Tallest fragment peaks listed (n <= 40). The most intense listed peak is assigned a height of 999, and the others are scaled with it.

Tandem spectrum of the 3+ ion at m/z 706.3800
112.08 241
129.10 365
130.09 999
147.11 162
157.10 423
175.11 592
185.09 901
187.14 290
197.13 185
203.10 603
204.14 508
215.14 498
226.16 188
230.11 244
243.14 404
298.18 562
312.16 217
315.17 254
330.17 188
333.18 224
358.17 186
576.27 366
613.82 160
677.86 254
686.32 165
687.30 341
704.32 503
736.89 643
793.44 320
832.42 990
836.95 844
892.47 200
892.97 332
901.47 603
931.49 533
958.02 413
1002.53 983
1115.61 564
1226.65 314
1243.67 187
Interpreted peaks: y(1)-H2O (129.10) | y(1)-NH3 (130.09) | y(1) (147.11) | a(2) (175.11) | b(2)-H2O (185.09) | TL-CO internal (187.14) | TL-H2O internal (197.13) | b(2) (203.10) | y(2) (204.14) | TL internal (215.14) | TQ internal (230.11) | LE internal (243.14) | b(3)-H2O (298.18) | LES-H2O internal (312.16) | y(3)-H2O (315.17) | LES internal (330.17) | y(3) (333.18) | TQQ internal (358.17) | y(5) (576.27) | y(11)-NH3²⁺ (613.82) | y(12)-NH3²⁺ (677.86) | y(6)-H2O (686.32) | y(6)-NH3 (687.30) | y(6) (704.32) | y(13)²⁺ (736.89) | y(14)²⁺ (793.44) | y(7) (832.42) | y(15)²⁺ (836.95) | y(16)-H2O²⁺ (892.47) | y(16)-H2O²⁺ M+1 (892.97) | y(16)²⁺ (901.47) | y(8) (931.49) | y(17)²⁺ (958.02) | y(11)-NH3 (1226.65) | y(11) (1243.67)
Proposed peptide: TTLESLTQQLAVKQNEEGK
Probability correct: 0.99
Chemical formula: C89H153N25O34; Calculated mass: 2116.1012 Da; Error: +8.0 ppm; Precursor neutral mass: 2116.118 Da; Order not fixed by the main ion series: T7-Q8, Q9-A11, N15-E16

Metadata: In terms of species, the sample is from Homo sapiens. Proteolytic enzyme: trypsin. The data were collected using HCD fragmentation.